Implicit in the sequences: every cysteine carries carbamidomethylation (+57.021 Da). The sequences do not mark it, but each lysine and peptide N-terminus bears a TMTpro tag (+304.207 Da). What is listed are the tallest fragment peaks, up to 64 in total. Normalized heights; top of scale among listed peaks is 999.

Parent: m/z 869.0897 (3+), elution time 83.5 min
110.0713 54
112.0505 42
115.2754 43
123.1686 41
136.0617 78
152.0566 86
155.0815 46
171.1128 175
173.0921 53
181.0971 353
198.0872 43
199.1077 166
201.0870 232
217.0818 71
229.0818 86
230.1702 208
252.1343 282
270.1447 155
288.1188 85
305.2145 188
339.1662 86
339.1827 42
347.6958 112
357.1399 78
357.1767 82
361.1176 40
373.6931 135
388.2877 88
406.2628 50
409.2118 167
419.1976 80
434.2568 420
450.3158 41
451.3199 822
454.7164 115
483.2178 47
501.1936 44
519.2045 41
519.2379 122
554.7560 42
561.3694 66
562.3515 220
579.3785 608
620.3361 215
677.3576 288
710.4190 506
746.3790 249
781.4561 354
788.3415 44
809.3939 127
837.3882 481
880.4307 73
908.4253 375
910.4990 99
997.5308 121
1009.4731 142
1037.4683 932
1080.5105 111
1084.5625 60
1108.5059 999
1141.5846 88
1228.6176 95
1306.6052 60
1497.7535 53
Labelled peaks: {"y(1) +K": 451.3199, "y(2) +Q": 579.3785, "y(3) +M": 710.4190, "y(4) +A": 781.4561, "y(5) +E": 910.4990, "y(6) +S": 997.5308, "y(7) +S": 1084.5625, "y(8) +G": 1141.5846, "y(9) +S": 1228.6176, "y(12) +PTA": 1497.7535, "b(1) +E": 434.2568, "b(2) +W": 620.3361, "b(3) +G": 677.3576, "b(4) +C": 837.3882, "b(5) +A": 908.4253, "b(6) +E": 1037.4683, "b(7) +A": 1108.5059, "b(9) +PT": 1306.6052, "y(2)-H2O": 561.3694, "y(2)-NH3": 562.3515, "a(1)": 406.2628, "a(4)": 809.3939, "a(5)": 880.4307, "a(6)": 1009.4731, "a(7)": 1080.5105, "internal TA-H2O": 155.0815, "internal PT-CO": 171.1128, "internal TA": 173.0921, "internal PT-H2O": 181.0971, "internal PT": 199.1077, "internal AE": 201.0870, "internal SE": 217.0818, "internal APT-H2O": 252.1343, "internal APT": 270.1447, "internal SEA": 288.1188, "internal PTAS": 357.1767, "internal CAE": 361.1176, "intact tag": 305.2145}
Peptide matches:
1) EWGCAEAPTASGSSEAMQK [99%]
Mods: only the fixed ones; Theoretical neutral mass: 2604.2445 Da; Precursor error: +1.0 ppm; Explained intensity: 81%; Source protein: Alpha-protein kinase 3 (ALPK3, Q96L96); Taxon: Homo sapiens; Neutral mass: 2604.247 Da; Order not fixed by the main ion series: P8-T9

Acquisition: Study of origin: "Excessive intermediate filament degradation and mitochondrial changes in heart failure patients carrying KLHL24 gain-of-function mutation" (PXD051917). The sample was obtained from Homo sapiens. The digest was prepared with trypsin. Instrument and fragmentation method: Orbitrap Exploris 480, HCD.